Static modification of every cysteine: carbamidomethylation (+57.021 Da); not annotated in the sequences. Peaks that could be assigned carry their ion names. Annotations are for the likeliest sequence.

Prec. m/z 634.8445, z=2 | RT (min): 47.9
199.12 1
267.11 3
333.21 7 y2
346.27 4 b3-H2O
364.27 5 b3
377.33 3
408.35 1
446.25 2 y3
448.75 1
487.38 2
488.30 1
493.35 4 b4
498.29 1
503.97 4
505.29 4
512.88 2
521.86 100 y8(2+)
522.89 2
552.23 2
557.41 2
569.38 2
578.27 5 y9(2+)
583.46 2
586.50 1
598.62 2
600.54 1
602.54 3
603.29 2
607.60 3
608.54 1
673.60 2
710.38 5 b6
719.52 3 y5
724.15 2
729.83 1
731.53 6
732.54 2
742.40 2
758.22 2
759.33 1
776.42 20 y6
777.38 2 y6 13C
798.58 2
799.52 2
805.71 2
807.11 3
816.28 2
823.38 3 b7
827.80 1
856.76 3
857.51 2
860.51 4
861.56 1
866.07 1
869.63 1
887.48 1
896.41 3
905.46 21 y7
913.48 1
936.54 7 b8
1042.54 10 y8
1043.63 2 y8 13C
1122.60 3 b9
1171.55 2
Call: LIHEGCLLWK (very strong, 99%)
PTMs: only the fixed ones; Formula: C59H93N15O14S; Theoretical neutral mass: 1267.6747 Da; Share of listed intensity explained: 68%; Bond coverage: 9 of 9; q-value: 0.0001; Protein: Rho guanine nucleotide exchange factor 2 (Arhgef2, Q60875); Species: Mus musculus

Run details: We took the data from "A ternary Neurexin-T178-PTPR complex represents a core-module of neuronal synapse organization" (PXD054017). Organisms in this study: Mus musculus and Rattus norvegicus. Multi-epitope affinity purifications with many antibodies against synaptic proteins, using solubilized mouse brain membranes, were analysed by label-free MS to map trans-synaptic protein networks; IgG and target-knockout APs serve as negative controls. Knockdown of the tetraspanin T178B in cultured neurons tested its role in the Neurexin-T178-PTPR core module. The sample: material: brain membrane fraction; genotype: NRX3 knockout; treatment: affinity purification with anti-NRX3; method: Orbitrap Elite, CID top10. Digest: trypsin. Acquired with CID fragmentation. Low-resolution MS/MS; allow 0.5 m/z on fragment masses.